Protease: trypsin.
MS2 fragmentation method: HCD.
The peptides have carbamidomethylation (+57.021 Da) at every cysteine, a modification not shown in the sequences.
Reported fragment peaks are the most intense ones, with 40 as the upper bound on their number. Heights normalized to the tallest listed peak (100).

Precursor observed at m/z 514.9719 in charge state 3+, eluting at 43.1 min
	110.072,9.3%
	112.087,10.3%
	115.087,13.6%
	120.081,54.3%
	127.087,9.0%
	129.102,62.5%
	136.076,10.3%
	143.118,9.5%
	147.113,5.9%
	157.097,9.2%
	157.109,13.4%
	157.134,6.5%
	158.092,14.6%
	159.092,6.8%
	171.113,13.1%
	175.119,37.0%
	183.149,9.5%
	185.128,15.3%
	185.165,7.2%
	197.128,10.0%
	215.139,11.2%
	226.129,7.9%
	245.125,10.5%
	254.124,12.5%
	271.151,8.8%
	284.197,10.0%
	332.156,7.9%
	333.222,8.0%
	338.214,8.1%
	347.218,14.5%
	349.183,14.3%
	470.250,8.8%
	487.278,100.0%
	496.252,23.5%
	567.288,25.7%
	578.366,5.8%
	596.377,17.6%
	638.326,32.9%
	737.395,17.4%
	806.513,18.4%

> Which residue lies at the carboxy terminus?
R = arginine.

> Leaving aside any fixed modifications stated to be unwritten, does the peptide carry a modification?
No, there is none to report.

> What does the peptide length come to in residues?
Residue count: 15.

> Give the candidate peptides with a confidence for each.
{"LGIKPSPIVAAFSSR": "99%"}

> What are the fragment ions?
- 112.087: immonium R-NH3
- 120.081: immonium F
- 143.118: a2
- 157.109: y1-H2O
- 158.092: y1-NH3
- 171.113: b2
- 175.119: y1
- 245.125: y2-NH3
- 284.197: b3
- 332.156: y3-NH3
- 338.214: b7-H2O++
- 347.218: b7++
- 349.183: y3
- 496.252: y4
- 567.288: y5
- 578.366: b6-H2O
- 596.377: b6
- 638.326: y6
- 737.395: y7
- 806.513: b8

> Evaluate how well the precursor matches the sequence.
m/z calculated: 514.9716. Resulting error: +0.6 ppm.

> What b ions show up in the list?
b2, b3, b6, b7 and b8.

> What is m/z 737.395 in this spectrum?
The signal at m/z 737.395 corresponds to y7, namely the last 7 residues (VAAFSSR), charge 1+.